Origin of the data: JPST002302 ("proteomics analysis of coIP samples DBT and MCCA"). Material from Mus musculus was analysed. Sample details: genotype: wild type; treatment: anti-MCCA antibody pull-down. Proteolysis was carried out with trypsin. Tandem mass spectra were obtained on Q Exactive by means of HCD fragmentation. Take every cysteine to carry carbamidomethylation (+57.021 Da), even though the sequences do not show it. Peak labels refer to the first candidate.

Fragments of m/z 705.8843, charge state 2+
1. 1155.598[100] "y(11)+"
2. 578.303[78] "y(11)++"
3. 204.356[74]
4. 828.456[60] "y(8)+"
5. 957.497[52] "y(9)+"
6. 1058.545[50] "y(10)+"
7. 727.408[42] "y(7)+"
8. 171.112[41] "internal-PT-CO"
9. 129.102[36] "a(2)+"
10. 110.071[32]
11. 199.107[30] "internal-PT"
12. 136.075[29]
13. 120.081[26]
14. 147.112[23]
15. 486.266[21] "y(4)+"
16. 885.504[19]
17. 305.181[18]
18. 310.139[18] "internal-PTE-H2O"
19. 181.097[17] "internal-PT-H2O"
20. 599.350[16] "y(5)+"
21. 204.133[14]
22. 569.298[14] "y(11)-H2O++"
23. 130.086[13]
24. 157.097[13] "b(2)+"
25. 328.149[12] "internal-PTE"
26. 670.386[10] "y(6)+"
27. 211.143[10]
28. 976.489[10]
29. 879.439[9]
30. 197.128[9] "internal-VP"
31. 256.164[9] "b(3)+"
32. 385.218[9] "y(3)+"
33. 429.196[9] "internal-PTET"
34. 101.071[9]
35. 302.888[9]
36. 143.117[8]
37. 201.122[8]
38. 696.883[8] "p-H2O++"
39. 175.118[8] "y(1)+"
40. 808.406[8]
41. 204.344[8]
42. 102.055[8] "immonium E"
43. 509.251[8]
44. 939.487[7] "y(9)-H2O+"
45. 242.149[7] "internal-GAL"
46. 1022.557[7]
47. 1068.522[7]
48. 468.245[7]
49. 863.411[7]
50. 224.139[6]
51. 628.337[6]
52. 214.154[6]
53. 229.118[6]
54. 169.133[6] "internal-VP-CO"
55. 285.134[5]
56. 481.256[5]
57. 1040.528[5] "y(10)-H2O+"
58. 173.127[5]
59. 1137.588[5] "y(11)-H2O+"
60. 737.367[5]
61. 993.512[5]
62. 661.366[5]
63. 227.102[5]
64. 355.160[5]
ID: VGVPTETGALTLN[Ammonia-loss]R 0.75; alternatively something unlisted 0.25